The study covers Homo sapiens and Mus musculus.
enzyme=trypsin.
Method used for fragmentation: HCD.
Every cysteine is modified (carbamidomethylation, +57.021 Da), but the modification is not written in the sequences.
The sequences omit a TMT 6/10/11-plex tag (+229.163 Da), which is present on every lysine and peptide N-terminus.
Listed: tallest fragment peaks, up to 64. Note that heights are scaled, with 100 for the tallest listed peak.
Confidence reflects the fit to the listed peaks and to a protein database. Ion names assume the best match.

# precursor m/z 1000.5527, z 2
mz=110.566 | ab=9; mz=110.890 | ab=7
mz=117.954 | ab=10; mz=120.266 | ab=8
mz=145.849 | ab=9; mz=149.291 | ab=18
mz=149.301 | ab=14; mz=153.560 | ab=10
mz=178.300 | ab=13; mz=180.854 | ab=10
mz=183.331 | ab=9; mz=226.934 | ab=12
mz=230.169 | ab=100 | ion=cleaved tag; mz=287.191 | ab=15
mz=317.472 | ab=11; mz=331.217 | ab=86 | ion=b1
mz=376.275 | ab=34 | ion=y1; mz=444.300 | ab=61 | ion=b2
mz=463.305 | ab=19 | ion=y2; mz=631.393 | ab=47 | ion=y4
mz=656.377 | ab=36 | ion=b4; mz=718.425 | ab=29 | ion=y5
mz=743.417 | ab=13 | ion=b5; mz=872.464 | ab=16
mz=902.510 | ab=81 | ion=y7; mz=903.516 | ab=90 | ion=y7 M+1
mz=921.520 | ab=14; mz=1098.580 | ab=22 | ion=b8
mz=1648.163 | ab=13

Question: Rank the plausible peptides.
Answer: TLPDSQQVPSSPASK
Assignment confidence: 99%

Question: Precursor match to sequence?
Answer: The expected m/z is 1000.5569, making the error -4.2 ppm.

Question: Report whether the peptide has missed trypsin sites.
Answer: There are none.

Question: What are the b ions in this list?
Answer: b1, b2, b4, b5 and b8.